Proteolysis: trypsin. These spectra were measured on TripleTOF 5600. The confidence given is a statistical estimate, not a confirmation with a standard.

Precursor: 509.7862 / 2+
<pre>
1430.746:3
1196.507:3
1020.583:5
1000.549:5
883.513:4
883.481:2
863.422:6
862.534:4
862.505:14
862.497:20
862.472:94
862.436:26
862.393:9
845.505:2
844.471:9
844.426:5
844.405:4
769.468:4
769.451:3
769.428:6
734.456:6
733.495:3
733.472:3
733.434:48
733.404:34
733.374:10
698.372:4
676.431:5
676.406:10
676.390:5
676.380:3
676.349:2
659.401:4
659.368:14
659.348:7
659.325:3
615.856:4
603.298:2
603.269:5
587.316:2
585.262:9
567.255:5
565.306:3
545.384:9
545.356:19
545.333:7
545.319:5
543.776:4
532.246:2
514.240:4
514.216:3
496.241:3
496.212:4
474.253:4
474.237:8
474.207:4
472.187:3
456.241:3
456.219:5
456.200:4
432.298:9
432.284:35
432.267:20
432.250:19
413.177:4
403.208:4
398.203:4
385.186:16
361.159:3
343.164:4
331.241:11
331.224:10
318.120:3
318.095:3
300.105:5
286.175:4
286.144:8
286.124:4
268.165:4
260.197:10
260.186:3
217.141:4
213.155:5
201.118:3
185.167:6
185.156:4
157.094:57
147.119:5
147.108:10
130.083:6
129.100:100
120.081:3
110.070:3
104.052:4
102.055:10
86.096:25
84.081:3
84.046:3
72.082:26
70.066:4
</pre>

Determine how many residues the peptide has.
A total of 10 residues.

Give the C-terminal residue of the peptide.
Lysine, i.e. K.

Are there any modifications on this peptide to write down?
The answer is no.

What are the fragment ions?
147.108 y1, 260.197 y2, 331.241 y3, 432.284 y4, 545.356 y5, 676.406 y6, 733.434 y7, 862.472 y8, 157.094 b2, 286.144 b3, 343.164 b4, 474.207 b5, 130.083 y1-NH3, 659.368 y6-NH3, 844.471 y8-H2O, 456.200 b5-H2O, 129.100 a2, 268.165 internal ITA-H2O, 286.175 internal ITA, 403.208 internal GMIT, 72.082 imm V, 84.046 imm E-H2O, 84.081 imm K-NH3, 86.096 imm L/I, 102.055 imm E, 104.052 imm M

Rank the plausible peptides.
GVEGMITAIK, probability 99%

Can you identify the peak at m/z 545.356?
The peak at m/z 545.356 comes from y5, that is, the last 5 residues (ITAIK), charge 1+.

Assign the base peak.
m/z 129.100 = a2; the first 2 residues (GV), charge 1+, minus CO.